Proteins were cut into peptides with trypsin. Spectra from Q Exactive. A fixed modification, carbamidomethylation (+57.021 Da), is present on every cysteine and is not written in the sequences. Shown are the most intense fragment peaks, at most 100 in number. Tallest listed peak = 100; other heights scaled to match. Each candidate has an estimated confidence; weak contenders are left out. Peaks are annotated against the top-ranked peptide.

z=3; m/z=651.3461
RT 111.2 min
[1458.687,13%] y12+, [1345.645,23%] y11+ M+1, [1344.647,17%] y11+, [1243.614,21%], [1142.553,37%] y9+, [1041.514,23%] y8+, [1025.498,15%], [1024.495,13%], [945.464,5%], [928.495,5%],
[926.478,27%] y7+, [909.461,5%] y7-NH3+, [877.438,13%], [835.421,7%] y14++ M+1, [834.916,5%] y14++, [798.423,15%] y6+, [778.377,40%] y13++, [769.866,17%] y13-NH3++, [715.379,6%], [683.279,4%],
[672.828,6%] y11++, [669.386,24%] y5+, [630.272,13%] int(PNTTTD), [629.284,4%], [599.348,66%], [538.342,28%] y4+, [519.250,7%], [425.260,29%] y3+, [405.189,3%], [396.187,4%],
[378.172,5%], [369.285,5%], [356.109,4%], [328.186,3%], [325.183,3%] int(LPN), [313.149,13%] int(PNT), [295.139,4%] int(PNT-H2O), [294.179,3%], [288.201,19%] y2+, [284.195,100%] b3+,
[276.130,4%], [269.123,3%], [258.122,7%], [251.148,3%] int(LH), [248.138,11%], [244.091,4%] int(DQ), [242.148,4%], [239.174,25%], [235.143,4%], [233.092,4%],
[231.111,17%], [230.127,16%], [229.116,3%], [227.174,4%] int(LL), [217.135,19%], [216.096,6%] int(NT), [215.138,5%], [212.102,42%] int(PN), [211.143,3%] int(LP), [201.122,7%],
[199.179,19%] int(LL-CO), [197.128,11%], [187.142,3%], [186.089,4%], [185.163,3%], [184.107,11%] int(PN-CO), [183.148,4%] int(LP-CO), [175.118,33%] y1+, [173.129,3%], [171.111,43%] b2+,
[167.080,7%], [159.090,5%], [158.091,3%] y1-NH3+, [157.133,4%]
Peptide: GLLLPNTTTDQEMLHIR
ID confidence: 0.99
PTMs: none; Formula: C84H142N24O27S; Error: -1.7 ppm